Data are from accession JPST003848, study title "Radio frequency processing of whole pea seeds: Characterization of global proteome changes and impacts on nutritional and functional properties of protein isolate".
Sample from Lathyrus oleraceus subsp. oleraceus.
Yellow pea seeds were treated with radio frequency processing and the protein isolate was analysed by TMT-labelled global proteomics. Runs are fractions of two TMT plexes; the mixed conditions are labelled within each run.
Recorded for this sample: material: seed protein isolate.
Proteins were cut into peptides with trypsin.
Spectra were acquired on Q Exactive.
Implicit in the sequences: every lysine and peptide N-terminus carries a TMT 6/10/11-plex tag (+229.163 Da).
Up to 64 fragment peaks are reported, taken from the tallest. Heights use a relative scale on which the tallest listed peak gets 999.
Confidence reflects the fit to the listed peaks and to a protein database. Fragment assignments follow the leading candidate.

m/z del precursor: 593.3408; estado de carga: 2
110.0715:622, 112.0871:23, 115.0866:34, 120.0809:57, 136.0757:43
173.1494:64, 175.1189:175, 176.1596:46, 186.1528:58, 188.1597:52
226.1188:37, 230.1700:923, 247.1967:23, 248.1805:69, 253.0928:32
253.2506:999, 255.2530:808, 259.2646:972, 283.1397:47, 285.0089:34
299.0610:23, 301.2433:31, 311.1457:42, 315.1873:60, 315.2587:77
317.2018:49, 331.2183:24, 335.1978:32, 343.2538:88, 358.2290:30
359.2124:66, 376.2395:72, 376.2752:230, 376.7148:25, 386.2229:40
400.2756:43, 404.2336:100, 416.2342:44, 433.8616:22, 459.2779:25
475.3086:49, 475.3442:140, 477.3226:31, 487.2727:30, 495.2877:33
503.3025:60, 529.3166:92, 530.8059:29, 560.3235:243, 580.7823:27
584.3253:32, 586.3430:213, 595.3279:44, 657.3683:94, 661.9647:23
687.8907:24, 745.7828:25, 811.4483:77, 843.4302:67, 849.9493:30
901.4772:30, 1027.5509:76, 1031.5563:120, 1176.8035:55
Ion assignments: y_1 at 175.12, y_6 at 657.37, y_8 at 843.43, b_1 at 343.25, b_2 at 400.28, b_3 at 529.32, b_4 at 586.34, b_6 at 811.45, a_1 at 315.26, immonium R-NH3 at 112.09, tag ion at 230.17
Candidates:
* LGEGPQISR, 90%
PTMs: only the fixed ones
Molecular formula: C48[13C]4H89N14[15N]O16
Calculated monoisotopic mass: 1184.6716 Da
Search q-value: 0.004
From protein: Uncharacterized protein (KIW84_050332, A0A9D4WLD1)
Residues: 11-19